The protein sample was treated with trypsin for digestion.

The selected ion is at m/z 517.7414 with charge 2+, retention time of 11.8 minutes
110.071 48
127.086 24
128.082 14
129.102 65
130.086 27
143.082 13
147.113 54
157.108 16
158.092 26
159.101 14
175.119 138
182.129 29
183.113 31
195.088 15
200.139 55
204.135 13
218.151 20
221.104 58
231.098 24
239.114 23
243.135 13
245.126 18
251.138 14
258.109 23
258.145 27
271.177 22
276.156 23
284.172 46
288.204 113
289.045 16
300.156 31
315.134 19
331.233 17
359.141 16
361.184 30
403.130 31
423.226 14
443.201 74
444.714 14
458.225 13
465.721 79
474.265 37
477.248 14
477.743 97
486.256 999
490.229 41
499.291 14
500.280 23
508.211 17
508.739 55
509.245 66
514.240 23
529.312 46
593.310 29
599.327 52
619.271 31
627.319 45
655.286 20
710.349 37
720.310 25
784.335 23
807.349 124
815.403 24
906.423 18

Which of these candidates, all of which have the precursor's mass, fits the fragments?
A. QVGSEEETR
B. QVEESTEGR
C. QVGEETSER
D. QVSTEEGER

Option D: QVSTEEGER.

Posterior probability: 99%
Ion assignments: 175.119 = y1; 361.184 = y3; 490.229 = y4; 619.271 = y5; 720.310 = y6; 807.349 = y7; 906.423 = y8; 157.108 = y1-H2O; 158.092 = y1-NH3; 200.139 = a2; 508.739 = prec-H2O++; 509.245 = prec-H2O++ 13C